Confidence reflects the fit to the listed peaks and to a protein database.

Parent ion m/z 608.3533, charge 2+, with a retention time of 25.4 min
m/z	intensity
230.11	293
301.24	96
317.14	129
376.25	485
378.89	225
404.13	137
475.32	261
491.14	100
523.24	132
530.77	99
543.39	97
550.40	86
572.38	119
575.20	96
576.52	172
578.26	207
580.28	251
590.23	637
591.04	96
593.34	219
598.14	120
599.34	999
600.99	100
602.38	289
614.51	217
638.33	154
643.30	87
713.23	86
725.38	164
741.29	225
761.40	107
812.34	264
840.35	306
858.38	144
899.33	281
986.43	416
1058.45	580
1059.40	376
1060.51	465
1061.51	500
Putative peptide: (+229.16)-SSSSYVK(+229.16) (confidence 99%)
Mass error: +0.7 ppm
Share of listed intensity explained: 38%
Cleavages seen: 6 of 6
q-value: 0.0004
Source protein: UPF0450 protein C17orf58 (C17orf58, Q2M2W7)
Species: Homo sapiens
Measured neutral mass: 1214.692 Da
Residues the ladder does not order: none
Assigned peaks: 599.34 [parent-H2O^2+], 376.25 [y(1)], 840.35 [b(6)], 899.33 [y(6)], 812.34 [y(5)], 475.32 [y(2)], 741.29 [b(5)], 578.26 [b(4)], 725.38 [y(4)], 638.33 [y(3)], 404.13 [b(2)], 317.14 [b(1)], 491.14 [b(3)]

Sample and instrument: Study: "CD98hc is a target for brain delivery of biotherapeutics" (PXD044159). The sample was taken from Homo sapiens. Cleavage enzyme: trypsin. MS instrument: Orbitrap Fusion | fragmentation: CID. Fragment tolerance: 0.5 m/z.